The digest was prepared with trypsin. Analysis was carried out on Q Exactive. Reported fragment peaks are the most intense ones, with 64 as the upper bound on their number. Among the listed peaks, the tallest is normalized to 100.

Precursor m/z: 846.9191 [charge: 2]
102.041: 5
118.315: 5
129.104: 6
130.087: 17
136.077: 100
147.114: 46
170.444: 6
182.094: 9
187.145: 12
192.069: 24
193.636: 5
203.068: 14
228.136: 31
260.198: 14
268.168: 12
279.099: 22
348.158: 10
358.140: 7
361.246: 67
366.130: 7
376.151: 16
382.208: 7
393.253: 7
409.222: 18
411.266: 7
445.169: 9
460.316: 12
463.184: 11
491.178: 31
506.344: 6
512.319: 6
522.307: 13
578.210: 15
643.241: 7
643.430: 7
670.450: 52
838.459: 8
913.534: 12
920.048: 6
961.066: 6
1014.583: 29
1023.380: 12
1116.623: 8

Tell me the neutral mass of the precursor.
1691.824 Da = 2 × (m/z − 1.00728).

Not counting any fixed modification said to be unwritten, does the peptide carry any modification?
Yes, list cyclisation to pyroglutamate on the N-terminus.

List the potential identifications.
(pyro)-QTYDSTTNEPIVTIK - secure

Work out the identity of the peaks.
y1-H2O 129.104
y1-NH3 130.087
immonium Y 136.077
y1 147.114
int DS 203.068
y2 260.198
int YD 279.099
a3 348.158
b3-H2O 358.140
y3 361.246
int YDS 366.130
b3 376.151
y4 460.316
a4 463.184
b4 491.178
b5 578.210
y6 670.450
y8 913.534
y9 1014.583
b9 1023.380

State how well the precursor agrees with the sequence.
The theoretical m/z is 846.9200, which gives an error of -1.0 ppm.

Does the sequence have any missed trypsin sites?
No missed cleavages.

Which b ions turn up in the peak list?
b3, b4, b5 and b9.